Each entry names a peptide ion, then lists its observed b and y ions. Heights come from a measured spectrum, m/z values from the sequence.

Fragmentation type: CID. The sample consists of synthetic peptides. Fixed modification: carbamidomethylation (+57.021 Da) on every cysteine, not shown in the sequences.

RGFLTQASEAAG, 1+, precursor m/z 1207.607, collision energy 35
474.282: 30 <b4>
575.330: 50 <b5>
703.389: 70 <b6>
774.426: 40 <b7>
861.458: 100 <b8>
990.500: 999 <b9>
1051.505: 20 <y11>
1061.537: 170 <b10>
1132.575: 210 <b11>

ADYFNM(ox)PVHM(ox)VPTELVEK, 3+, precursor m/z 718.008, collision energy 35
350.135: 70 <b3>
408.229: 30 <y7(2+)>
497.203: 40 <b4>
599.810: 40 <y10(2+)>
611.246: 40 <b5>
619.752: 10 <b10(2+)>
669.286: 70 <b11(2+)>
697.871: 340 <y12(2+)>
758.281: 70 <b6>
771.389: 120 <y13(2+)>
815.451: 240 <y7>
828.410: 999 <y14(2+)>
901.944: 719 <y15(2+)>
914.519: 10 <y8>
954.403: 20 <b8>
983.476: 300 <y16(2+)>
1040.990: 20 <y17(2+)>

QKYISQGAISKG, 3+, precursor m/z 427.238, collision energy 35
129.084: 70 <b2(2+)>
202.629: 60 <y4(2+)>
204.134: 40 <y2>
238.147: 40 <y5(2+)>
257.161: 10 <b2>
266.658: 70 <y6(2+)>
291.166: 250 <y3>
310.674: 50 <b5(2+)>
330.687: 140 <y7(2+)>
374.203: 340 <y8(2+)>
403.214: 80 <b7(2+)>
404.250: 539 <y4>
430.745: 30 <y9(2+)>
438.732: 140 <b8(2+)>
475.287: 200 <y5>
495.274: 70 <b9(2+)>
512.277: 150 <y10(2+)>
532.309: 999 <y6>
533.308: 330 <b4>
538.790: 40 <b10(2+)>
576.325: 50 <y11(2+)>
602.838: 100 <b11(2+)>
620.340: 60 <b5>
660.367: 60 <y7>
747.400: 40 <y8>
748.399: 40 <b6>
860.484: 10 <y9>
876.457: 20 <b8>